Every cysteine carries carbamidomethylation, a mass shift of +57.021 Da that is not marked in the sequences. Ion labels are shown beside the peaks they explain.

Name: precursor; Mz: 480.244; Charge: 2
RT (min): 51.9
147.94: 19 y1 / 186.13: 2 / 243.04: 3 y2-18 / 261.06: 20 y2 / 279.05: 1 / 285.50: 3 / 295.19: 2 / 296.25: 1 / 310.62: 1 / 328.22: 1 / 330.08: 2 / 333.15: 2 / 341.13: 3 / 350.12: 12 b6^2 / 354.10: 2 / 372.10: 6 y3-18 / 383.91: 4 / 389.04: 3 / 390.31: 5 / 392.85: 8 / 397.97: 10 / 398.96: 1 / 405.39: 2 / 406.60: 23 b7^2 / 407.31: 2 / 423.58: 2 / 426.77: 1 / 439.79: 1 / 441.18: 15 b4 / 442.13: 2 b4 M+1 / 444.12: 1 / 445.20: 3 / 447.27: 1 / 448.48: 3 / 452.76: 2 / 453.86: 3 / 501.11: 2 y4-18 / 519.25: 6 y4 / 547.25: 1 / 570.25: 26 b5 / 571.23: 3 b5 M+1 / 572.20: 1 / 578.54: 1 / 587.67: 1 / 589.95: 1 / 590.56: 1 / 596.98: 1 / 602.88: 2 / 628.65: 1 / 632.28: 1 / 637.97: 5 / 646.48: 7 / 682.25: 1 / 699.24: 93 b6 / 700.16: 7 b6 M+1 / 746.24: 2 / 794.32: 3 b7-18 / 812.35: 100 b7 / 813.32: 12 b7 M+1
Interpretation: RGNIEELE
How sure: very strong, 99%
PTMs: none | Calculated mass: 958.4720 Da | Share of listed intensity explained: 78% | Bond coverage: 4 of 7 | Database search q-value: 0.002

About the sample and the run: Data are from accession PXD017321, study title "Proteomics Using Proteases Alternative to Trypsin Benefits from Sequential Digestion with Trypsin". In terms of species, the sample is from Schizosaccharomyces pombe OY26. The sample: strain: oy26; material: whole cell lysate; extract: in-gel digest with GluC. Protease used: Glu-C. The fragmentation method was CID, and the measurements were made on LTQ Orbitrap Elite. Expect fragment mass errors of up to 0.5 m/z.